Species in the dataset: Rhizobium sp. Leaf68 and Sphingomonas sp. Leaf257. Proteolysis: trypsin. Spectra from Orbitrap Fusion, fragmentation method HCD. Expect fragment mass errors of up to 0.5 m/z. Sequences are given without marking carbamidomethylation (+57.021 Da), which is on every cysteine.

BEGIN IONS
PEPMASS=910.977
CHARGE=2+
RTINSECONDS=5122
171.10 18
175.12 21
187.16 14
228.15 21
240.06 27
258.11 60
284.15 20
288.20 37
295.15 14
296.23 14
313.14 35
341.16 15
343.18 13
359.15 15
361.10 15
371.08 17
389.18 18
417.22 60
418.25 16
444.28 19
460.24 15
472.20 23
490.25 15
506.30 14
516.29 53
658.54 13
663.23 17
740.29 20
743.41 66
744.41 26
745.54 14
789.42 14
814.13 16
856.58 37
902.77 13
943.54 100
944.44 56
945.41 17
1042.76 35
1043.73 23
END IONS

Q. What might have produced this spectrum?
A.
1. LGSMTSSDVSLNIVEIR (near certain)

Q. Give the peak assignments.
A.
175.12	y1
288.20	y2
417.22	y3
516.29	y4
743.41	y6
856.58	y7
943.54	y8
1042.76	y9
171.10	b2
258.11	b3
389.18	b4
490.25	b5
240.06	b3-H2O
371.08	b4-H2O
472.20	b5-H2O
361.10	a4
418.25	y3 iso1
744.41	y6 iso1
944.44	y8 iso1
1043.73	y9 iso1